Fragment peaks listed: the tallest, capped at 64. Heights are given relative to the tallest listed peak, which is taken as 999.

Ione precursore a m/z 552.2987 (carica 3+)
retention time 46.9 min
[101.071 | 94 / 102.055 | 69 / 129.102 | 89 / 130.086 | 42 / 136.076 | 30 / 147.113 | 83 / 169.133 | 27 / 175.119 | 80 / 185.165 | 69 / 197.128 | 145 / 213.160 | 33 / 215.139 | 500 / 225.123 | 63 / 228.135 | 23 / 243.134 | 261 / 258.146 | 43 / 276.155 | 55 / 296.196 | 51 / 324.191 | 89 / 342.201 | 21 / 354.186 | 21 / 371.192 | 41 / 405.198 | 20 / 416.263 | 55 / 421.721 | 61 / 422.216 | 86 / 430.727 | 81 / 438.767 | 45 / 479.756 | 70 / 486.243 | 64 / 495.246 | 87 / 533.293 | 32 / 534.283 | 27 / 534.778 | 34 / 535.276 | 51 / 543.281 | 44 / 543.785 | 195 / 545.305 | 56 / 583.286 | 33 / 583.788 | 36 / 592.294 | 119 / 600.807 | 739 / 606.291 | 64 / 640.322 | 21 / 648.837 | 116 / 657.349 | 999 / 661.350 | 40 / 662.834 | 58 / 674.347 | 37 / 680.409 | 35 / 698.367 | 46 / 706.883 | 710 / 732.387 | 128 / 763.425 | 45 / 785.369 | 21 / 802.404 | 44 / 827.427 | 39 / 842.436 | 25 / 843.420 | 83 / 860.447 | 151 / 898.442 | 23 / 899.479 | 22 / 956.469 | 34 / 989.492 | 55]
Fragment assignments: 175.119 y1 +R, 416.263 y3 +IQ, 545.305 y4 +E, 674.347 y5 +E, 802.404 y6 +Q, 479.756 y7²⁺ +R, 543.785 y8²⁺ +Q, 600.807 y9²⁺ +N, 657.349 y10²⁺ +L, 706.883 y11²⁺ +V, 763.425 y12²⁺ +L, 243.134 b2 +EL, 342.201 b3 +V, 534.778 y8-H2O²⁺, 535.276 y8-NH3²⁺, 592.294 y9-NH3²⁺, 648.837 y10-NH3²⁺, 698.367 y11-NH3²⁺, 225.123 b2-H2O, 324.191 b3-H2O, 102.055 a1, 215.139 a2, 185.165 int. LV-CO, 213.160 int. LV, 228.135 int. LN, 371.192 int. EIQ, 101.071 Imm-Q
Candidate sequences:
1. ELVLNQRQEEIQR, probability 0.99
Mods: none | Chemical formula: C69H119N23O24 | Explained intensity: 70% | Bonds covered: 11 of 12 | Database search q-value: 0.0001 | From protein: Ribonuclease Y (rny, A0A139KXS6) | Protein positions: 113-125 | Precursor neutral mass: 1653.874 Da | Stretches of unproven order: I11-Q12

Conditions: Proteolytic enzyme: trypsin. The spectra come from Orbitrap Exploris 480, and fragmentation was by HCD.